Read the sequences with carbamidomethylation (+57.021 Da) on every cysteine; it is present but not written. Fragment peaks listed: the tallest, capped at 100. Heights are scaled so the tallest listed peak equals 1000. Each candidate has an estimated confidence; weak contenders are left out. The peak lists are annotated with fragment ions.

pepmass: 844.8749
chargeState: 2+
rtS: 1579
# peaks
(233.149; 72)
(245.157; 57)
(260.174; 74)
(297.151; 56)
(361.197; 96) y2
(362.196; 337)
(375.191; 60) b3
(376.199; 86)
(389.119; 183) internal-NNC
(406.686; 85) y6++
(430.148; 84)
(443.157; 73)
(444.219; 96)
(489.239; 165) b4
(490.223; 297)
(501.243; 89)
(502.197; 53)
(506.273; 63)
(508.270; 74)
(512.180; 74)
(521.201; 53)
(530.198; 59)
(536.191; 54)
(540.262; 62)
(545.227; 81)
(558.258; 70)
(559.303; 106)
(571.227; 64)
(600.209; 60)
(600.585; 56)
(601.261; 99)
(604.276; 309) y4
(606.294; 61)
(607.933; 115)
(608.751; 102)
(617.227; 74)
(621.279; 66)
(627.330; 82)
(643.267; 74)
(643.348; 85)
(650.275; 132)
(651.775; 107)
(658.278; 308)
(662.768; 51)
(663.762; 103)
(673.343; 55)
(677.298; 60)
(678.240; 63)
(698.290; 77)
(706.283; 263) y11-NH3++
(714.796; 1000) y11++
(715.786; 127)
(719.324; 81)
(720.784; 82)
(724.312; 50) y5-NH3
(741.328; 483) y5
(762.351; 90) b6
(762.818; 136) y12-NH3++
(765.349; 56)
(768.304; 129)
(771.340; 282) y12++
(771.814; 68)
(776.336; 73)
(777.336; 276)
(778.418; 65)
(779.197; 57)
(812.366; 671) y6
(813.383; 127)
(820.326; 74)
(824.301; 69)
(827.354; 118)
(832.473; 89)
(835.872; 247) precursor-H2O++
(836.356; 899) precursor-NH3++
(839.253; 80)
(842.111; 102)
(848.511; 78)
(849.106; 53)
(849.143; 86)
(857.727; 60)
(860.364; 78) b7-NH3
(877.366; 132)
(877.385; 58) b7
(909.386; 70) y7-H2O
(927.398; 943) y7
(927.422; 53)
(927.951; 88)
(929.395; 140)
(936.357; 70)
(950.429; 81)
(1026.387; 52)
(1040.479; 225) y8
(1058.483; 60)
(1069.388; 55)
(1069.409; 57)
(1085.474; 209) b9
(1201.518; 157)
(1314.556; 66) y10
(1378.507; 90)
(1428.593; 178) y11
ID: FINNCLDAHNEWR
P(correct): 99%
Formula: C73H105N23O22S; Theoretical neutral mass: 1687.7525 Da; Backbone bonds with an ion: 10 of 12; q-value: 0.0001; Precursor neutral mass: 1687.735 Da

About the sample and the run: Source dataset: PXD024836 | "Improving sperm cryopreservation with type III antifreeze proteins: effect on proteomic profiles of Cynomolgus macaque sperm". The sample: organism: Macaca fascicularis; material: sperm. Proteolytic enzyme: trypsin. The measurements were made on timsTOF Pro.